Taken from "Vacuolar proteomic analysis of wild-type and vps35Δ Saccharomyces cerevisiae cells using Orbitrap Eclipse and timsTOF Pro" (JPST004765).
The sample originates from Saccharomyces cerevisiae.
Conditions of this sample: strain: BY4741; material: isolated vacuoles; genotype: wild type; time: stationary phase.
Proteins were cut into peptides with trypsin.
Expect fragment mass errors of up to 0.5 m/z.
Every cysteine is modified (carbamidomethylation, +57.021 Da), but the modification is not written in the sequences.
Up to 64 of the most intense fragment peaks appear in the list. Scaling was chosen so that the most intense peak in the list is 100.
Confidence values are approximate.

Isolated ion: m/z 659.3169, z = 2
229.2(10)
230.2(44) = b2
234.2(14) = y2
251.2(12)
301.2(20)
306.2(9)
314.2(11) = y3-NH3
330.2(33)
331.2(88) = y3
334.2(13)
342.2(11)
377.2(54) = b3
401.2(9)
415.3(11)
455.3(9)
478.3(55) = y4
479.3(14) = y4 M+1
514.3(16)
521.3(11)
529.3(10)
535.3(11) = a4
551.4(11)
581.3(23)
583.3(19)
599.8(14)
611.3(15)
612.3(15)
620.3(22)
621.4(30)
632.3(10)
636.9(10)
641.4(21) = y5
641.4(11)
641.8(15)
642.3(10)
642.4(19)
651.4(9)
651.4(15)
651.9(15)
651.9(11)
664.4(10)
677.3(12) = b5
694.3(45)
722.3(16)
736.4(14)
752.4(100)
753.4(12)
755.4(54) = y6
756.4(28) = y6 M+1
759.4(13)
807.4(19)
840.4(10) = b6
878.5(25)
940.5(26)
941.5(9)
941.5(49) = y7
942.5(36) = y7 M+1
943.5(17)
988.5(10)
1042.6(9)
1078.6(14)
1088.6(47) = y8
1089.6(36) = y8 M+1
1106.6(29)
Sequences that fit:
1. TQFWNYFPSK (confident, 99%)
Formula: C65H84N14O16
Precursor error: +0.2 ppm
Backbone bonds with an ion: 7 of 9
From protein: Ribonuclease T2-like (RNY1, Q02933)
Position in protein: 57-66
Organism: Saccharomyces cerevisiae
Observed mass: 1316.619 Da
Peptide ends: one end was not made by the enzyme